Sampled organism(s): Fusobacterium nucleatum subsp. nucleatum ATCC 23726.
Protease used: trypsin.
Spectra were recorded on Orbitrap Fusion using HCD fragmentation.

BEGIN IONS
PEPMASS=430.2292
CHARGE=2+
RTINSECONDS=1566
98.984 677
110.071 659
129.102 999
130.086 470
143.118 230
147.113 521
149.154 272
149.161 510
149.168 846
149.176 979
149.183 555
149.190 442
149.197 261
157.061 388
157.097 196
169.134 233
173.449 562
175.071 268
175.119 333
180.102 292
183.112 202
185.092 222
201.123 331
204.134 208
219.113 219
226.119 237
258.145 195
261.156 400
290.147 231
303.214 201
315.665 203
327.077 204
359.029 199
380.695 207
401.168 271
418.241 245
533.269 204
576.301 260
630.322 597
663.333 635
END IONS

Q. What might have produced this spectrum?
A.
1. VPSSEVNK	99%

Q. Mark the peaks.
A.
| m/z | ion |
|---|---|
| 147.113 | y1 |
| 261.156 | y2 |
| 576.301 | y5 |
| 663.333 | y6 |
| 380.695 | y7(2+) |
| 129.102 | y1-H2O |
| 130.086 | y1-NH3 |
| 169.134 | a2 |